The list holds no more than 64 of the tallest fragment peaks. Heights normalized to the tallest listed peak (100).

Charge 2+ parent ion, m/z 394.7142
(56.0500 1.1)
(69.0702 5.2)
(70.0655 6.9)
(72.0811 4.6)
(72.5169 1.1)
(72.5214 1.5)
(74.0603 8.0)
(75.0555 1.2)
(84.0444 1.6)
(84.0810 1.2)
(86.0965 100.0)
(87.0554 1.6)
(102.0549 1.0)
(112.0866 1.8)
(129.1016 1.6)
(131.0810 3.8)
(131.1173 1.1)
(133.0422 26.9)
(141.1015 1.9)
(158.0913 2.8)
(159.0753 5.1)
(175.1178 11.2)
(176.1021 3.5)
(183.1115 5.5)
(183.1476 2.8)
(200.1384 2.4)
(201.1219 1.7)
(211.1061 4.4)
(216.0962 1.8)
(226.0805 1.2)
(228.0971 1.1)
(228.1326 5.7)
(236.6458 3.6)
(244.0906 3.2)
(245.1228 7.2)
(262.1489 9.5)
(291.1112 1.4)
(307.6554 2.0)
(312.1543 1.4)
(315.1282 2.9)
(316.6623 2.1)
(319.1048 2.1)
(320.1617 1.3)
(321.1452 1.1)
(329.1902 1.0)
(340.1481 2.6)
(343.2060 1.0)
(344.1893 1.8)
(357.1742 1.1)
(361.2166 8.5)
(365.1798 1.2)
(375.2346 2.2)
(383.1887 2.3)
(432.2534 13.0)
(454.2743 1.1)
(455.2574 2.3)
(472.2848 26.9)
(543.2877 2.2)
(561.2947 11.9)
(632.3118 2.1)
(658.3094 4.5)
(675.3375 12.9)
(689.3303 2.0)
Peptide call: INEAVSR [confident]
Modified residues: none; Elemental formula: C32H57N11O12; Mass error: -6.3 ppm; Backbone bonds with an ion: 6 of 6; Protein's organism: Nitrospira moscoviensis; Order not fixed by the main ion series: none
Annotated peaks:
72.0811  immonium V
84.0444  immonium E-H2O
86.0965  immonium L/I
87.0554  immonium N
102.0549  immonium E
112.0866  immonium R-NH3
158.0913  y1-NH3
175.1178  y1
200.1384  a2
211.1061  b2-NH3
216.0962  int NE-CO
226.0805  int NE-H2O
228.1326  b2
244.0906  int NE
245.1228  y2-NH3
262.1489  y2
315.1282  int NEA
340.1481  b3-NH3
343.2060  y3-H2O
344.1893  y3-NH3
357.1742  b3
361.2166  y3
432.2534  y4
543.2877  y5-H2O
561.2947  y5
658.3094  y6-NH3
675.3375  y6

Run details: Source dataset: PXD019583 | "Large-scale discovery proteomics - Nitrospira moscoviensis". Sample species: Nitrospira moscoviensis. Experimental condition: run type: fraction series; strain: M-1; genome: NZ_CP011801.1; material: cells; medium: NOB mineral salts medium with nitrite; setting: membrane bioreactor, steady state; extract: soluble protein fraction, high pH reversed-phase fractionated; fraction: high pH fraction 1. The proteins underwent trypsin digestion. Which instrument? Q Exactive.